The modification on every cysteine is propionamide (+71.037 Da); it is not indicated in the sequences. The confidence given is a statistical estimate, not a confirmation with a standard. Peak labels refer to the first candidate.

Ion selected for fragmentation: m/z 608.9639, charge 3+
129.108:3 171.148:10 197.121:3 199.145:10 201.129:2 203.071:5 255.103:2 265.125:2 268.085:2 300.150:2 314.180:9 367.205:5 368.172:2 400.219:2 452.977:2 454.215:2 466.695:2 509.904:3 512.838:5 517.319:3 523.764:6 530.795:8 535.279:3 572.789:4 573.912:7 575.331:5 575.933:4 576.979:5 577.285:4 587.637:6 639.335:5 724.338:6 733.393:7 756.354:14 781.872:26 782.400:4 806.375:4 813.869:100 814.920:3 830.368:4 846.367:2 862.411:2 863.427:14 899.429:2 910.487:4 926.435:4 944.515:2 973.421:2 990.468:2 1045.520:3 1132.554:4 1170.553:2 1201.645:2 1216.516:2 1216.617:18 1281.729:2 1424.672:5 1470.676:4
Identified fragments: y4+ = 517.319, y6+ +SE = 733.393, y6++ = 367.205, y11++ = 639.335, y12+ +M(+15.99) = 1424.672, y13++ +S = 756.354, y14++ +D = 813.869, b2+ +VV = 199.145, y9-NH3+ = 1045.520, y10-NH3+ = 1132.554, y14-CH4SO++ = 781.872, b8-H2O+ = 846.367, a2+ = 171.148
Match: VVDSM(+15.99)QSTLDSEVRSR
Estimated probability: 90%
Mods: oxidation on M5
Chemical formula: C72H125N23O30S
Error: +0.8 ppm
Share of listed intensity explained: 52%
Backbone bonds with an ion: 6 of 15
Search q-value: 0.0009
Neutral mass: 1823.870 Da

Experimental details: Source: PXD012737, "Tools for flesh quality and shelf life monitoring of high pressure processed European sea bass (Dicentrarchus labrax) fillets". Organism: Dicentrarchus labrax. The study tests how high pressure processing (600 MPa, 25 °C, 5 min) affects the quality and shelf life of European sea bass fillets stored at 2 °C, compared with unprocessed control fillets. Label-free SWATH-MS proteomics was run on pooled myofibrillar and sarcoplasmic protein extracts from control and processed fillets after short-term and long-term storage. Myofibrillar (Tris/DTT/SDS) or sarcoplasmic (Tris) muscle extracts, acrylamide alkylation, short-GeLC in-gel trypsin digestion, C18 cleanup; nanoLC ChromXP C18 45 min gradient, TripleTOF 5600, IDA library of pooled mixture then SWATH per pool. Sample details: run type: pooled QC. Digestion enzyme: trypsin. Tandem mass spectra were obtained on TripleTOF 5600.